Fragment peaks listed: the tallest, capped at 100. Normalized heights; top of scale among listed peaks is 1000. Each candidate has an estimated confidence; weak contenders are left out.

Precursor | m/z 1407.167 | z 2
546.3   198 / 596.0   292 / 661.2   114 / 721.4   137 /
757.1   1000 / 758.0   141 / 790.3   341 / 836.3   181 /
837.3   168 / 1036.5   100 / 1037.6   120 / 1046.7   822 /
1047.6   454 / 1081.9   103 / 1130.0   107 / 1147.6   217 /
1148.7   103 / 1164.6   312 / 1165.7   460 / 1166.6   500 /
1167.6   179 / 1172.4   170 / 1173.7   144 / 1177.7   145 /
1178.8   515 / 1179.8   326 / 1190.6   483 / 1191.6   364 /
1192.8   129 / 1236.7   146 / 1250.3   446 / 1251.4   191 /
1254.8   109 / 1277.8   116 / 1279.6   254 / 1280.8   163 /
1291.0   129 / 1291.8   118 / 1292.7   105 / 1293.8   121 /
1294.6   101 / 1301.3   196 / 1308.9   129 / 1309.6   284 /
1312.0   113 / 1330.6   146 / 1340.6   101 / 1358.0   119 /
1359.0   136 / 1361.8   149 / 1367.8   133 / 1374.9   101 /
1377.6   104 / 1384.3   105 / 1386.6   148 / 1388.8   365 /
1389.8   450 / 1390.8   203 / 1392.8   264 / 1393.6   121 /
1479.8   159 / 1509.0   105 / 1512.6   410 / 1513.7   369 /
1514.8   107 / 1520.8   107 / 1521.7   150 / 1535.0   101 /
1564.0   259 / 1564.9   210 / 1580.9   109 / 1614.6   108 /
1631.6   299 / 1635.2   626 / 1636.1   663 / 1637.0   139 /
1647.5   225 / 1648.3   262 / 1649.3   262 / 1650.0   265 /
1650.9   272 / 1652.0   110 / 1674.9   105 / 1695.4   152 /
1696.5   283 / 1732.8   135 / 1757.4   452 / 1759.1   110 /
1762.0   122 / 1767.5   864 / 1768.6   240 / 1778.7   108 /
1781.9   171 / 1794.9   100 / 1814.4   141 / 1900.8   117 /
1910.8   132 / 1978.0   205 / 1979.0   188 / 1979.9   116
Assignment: LVEEHLDSEIQKLDQMDEDELER (0.90)
Molecular formula: C117H189N31O47S; Monoisotopic mass: 2812.3073 Da; Matched intensity: 21%; Bond coverage: 15 of 22; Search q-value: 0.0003; Species: Homo sapiens; Order taken from the database: L1-V2, H5-L6, S8-E9, M16-D17, E20-R23
Identified fragments: 546.3 (y4); 661.2 (y5); 790.3 (y6); 1036.5 (y8); 1164.6 (y9); 1279.6 (y10); 1392.8 (y11); 1520.8 (y12); 1762.0 (y14); 1978.0 (y16); 1172.4 (y19^2); 1236.7 (y20^2); 1301.3 (y21^2); 721.4 (b6); 836.3 (b7); 1165.7 (b10); 1293.8 (b11); 1535.0 (b13); 1650.0 (b14); 1147.6 (b10-H2O or y9-NH3); 1280.8 (y10 M+1); 1294.6 (b11 M+1); 1650.9 (b14 M+1); 1979.0 (y16 M+1)

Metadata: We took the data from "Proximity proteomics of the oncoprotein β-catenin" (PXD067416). The sample was sourced from Homo sapiens. Sample details: strain: HEK293T; material: cells, streptavidin pull-down of biotinylated proteins; treatment: biotin; dose: 50 µM biotin; time: 18 h biotin labelling; medium: DMEM with 10% fetal bovine serum. Digestion of the proteins employed trypsin. Fragment spectra were generated by CID and measured on LTQ Orbitrap Velos. Low-resolution MS/MS; allow 0.5 m/z on fragment masses.